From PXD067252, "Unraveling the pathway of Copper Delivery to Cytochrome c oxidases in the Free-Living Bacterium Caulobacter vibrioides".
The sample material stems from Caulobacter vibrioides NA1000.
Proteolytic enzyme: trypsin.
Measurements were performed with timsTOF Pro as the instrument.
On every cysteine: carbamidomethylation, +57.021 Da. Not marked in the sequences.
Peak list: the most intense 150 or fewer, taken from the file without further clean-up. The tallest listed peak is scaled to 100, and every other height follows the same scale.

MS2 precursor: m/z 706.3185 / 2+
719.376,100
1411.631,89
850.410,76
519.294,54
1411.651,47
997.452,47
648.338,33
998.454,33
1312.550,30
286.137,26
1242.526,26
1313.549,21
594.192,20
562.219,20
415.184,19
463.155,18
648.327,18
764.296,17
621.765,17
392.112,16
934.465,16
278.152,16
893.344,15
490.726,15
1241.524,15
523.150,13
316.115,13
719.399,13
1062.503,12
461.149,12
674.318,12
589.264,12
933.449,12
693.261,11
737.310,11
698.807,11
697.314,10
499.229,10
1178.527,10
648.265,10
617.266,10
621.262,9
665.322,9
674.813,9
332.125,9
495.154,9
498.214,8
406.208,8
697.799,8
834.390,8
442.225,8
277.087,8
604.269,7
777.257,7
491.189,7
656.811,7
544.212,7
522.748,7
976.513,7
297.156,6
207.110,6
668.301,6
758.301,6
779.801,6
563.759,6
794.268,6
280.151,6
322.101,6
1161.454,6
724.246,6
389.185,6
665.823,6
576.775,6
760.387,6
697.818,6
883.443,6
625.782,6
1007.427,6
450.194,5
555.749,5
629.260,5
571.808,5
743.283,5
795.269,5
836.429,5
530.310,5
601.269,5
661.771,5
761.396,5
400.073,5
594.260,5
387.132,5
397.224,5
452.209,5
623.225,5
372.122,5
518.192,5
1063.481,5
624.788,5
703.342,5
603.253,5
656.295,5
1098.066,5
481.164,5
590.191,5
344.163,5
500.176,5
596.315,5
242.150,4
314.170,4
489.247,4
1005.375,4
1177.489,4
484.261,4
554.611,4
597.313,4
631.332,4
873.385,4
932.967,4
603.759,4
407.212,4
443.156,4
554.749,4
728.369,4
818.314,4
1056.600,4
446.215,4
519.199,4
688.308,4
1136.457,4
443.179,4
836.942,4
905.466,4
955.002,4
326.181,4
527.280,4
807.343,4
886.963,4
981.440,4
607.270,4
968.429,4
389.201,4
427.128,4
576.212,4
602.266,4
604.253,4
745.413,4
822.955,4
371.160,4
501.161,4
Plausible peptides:
- VADEM(ox)MAELQMK 0.99
Bond coverage: 10 of 11
Source protein: DNA-directed RNA polymerase subunit beta' (rpoC, Q9AAU1)
Residues: 693-704
Protein's organism: Caulobacter vibrioides
Stretches of unproven order: M11-K12
Fragment assignments: 242.150 -> internal LQ; 277.087 -> internal EM(ox); 278.152 -> y_2; 286.137 -> b_3; 314.170 -> internal AEL; 316.115 -> internal ADE; 332.125 -> internal MAE; 389.185 -> y_3-17; 392.112 -> internal DEM(ox); 406.208 -> y_3; 407.212 -> y_3+i; 415.184 -> b_4; 490.726 -> y_8-17^2; 499.229 -> y_8^2; 519.294 -> y_4; 523.150 -> internal DEM(ox)M; 544.212 -> b_5-18; 554.749 -> y_9-18^2; 562.219 -> b_5; 563.759 -> y_9^2; 589.264 -> y_10-64^2; 621.262 -> y_10^2; 629.260 -> b_6-64; 648.265 -> y_11-17^2; 648.338 -> y_5; 674.318 -> precursor-64^2; 693.261 -> b_6; 697.314 -> precursor-18^2; 697.799 -> precursor-17^2; 697.818 -> precursor-18^2+i; 719.376 -> y_6; 764.296 -> b_7; 850.410 -> y_7; 893.344 -> b_8; 933.449 -> y_8-64; 997.452 -> y_8; 998.454 -> y_8+i; 1062.503 -> y_9-64; 1241.524 -> y_10; 1312.550 -> y_11; 1313.549 -> y_11+i; 1411.631 -> precursor